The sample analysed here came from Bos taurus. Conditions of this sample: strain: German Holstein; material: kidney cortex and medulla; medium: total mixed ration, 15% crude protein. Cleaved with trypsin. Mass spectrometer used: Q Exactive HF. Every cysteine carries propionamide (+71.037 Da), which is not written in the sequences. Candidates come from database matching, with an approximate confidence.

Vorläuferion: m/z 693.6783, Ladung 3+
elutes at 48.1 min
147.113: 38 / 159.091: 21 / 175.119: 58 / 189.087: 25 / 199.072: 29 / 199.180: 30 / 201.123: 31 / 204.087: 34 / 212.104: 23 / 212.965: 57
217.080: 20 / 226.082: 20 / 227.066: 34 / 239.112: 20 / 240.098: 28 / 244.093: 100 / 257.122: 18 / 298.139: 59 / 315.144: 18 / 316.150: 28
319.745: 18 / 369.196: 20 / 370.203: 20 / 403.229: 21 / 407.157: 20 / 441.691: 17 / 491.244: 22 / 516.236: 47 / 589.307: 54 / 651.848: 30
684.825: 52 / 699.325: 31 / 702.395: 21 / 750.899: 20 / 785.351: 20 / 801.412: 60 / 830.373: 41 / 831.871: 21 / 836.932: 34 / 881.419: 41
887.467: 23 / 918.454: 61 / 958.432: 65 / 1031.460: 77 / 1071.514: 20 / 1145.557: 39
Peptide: DQYATNLKEENAIWQQK
Est. probability: 0.99
Modifications: none
Theoretical neutral mass: 2078.0069 Da
Cleavages seen: 10 of 16
From protein: Golgin A2 (GOLGA2, A0A3Q1LTM9)
Protein positions: 427-443
Labelled peaks:
147.113: 38 [y1] / 159.091: 21 [Imm-W] / 175.119: 58 [n/a] / 189.087: 25 [n/a] / 199.072: 29 [n/a] / 199.180: 30 [n/a] / 201.123: 31 [n/a] / 204.087: 34 [n/a] / 212.104: 23 [n/a] / 212.965: 57 [n/a]
217.080: 20 [n/a] / 226.082: 20 [b2-H2O] / 227.066: 34 [b2-NH3] / 239.112: 20 [n/a] / 240.098: 28 [n/a] / 244.093: 100 [b2] / 257.122: 18 [internal-QQ] / 298.139: 59 [n/a] / 315.144: 18 [internal-WQ] / 316.150: 28 [n/a]
319.745: 18 [n/a] / 369.196: 20 [n/a] / 370.203: 20 [n/a] / 403.229: 21 [y3] / 407.157: 20 [b3] / 441.691: 17 [n/a] / 491.244: 22 [n/a] / 516.236: 47 [n/a] / 589.307: 54 [y4] / 651.848: 30 [n/a]
684.825: 52 [n/a] / 699.325: 31 [n/a] / 702.395: 21 [y5] / 750.899: 20 [y12++] / 785.351: 20 [n/a] / 801.412: 60 [y13++] / 830.373: 41 [b14-NH3++] / 831.871: 21 [n/a] / 836.932: 34 [y14++] / 881.419: 41 [n/a]
887.467: 23 [y7] / 918.454: 61 [y15++] / 958.432: 65 [b16-NH3++] / 1031.460: 77 [n/a] / 1071.514: 20 [n/a] / 1145.557: 39 [y9]